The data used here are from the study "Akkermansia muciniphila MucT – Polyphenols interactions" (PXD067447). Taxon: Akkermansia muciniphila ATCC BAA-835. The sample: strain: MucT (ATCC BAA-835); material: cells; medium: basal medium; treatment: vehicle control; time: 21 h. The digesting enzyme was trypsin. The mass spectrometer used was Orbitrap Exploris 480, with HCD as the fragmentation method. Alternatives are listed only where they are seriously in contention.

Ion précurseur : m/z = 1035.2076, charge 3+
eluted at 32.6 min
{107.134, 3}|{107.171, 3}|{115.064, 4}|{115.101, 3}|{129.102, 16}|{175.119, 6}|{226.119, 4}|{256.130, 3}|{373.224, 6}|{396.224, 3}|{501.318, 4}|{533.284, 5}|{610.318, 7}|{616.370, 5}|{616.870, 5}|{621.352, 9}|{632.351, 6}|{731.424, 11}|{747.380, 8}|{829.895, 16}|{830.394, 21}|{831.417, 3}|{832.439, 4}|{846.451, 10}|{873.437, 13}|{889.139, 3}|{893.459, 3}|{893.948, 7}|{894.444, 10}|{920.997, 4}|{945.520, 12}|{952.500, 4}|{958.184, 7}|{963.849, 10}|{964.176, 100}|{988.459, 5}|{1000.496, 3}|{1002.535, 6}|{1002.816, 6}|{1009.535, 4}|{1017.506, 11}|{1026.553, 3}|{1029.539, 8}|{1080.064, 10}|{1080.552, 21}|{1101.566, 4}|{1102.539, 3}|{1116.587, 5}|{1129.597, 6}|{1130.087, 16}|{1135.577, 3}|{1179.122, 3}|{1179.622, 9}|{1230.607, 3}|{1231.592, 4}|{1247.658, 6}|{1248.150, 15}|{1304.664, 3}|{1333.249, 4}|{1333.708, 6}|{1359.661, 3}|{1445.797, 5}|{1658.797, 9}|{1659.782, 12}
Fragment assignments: y1 +R at 175.12, y4 +FLW at 621.35, y6 +HD at 873.44, y7 +D at 988.46, y8 +L at 1101.57, y9 +E at 1230.61, y13 at 1658.80, y13++ at 829.90, y14++ +K at 893.95, y17++ +PFK at 1080.06, y18++ +V at 1129.60, y19++ +V at 1179.12, y20++ +H at 1247.66, y24+++ at 963.85, b6 at 610.32, b7 +H at 747.38, b8 +V at 846.45, b9 +V at 945.52, p-NH3+++ at 1029.54, int PFK at 373.22, int PQGL at 396.22, int PFKK at 501.32, int PQGLH at 533.28, int PQGLHV at 632.35, y13++ isotope at 830.39, y14++ isotope at 894.44, y19++ isotope at 1179.62, y20++ isotope at 1248.15
Putative peptide: VDPQGLHVVPFKKPTTEELDHDFLWR, highly likely
Elemental formula: C144H215N37O40
Theoretical neutral mass: 3102.5927 Da
Bonds covered: 13 of 25
From protein: Nudix hydrolase domain-containing protein (Amuc_0467, B2UNT5)
Location: 260-285